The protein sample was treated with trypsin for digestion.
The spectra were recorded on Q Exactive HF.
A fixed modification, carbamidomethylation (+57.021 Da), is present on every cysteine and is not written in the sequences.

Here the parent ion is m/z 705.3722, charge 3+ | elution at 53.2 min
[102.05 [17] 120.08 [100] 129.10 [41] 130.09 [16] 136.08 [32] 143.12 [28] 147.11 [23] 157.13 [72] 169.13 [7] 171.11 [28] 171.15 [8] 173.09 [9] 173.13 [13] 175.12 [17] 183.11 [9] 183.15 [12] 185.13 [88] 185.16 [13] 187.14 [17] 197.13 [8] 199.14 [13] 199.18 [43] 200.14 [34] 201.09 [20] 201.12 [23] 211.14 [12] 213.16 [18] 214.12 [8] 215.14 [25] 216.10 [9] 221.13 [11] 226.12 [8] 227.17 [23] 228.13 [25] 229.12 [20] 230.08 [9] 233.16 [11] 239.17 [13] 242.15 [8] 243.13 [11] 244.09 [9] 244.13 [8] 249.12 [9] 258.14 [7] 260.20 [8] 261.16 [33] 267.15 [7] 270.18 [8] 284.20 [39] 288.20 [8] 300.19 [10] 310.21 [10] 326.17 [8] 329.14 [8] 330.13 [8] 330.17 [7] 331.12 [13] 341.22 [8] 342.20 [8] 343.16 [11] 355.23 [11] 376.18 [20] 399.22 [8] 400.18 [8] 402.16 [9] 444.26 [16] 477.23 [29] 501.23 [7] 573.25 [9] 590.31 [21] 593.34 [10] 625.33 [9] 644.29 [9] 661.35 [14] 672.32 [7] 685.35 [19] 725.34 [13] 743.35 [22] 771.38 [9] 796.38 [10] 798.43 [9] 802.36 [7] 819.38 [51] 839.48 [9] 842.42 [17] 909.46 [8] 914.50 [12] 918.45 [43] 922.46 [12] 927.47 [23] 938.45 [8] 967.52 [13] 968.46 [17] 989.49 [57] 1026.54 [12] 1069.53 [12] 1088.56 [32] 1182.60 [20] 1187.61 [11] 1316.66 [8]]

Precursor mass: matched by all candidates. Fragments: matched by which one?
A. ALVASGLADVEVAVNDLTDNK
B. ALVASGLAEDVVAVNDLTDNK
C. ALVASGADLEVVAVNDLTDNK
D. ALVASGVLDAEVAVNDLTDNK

Choice C (ALVASGADLEVVAVNDLTDNK).

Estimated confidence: firm
Identified fragments:
147.11: y1
261.16: y2
376.18: y3
477.23: y4
590.31: y5
819.38: y7
918.45: y8
989.49: y9
1088.56: y10
1187.61: y11
1316.66: y12
185.13: b2
284.20: b3
355.23: b4
685.35: b8
798.43: b9
927.47: b10
1026.54: b11
129.10: y1-H2O
130.09: y1-NH3
244.13: y2-NH3
802.36: y7-NH3
909.46: b10-H2O
157.13: a2
216.10: internal-ASG
244.09: internal-GAD
258.14: internal-VAS
270.18: internal-VVA
329.14: internal-VND
330.17: internal-DLT
331.12: internal-TDN
342.20: internal-LEV
343.16: internal-NDL
399.22: internal-EVVA
102.05: imm. E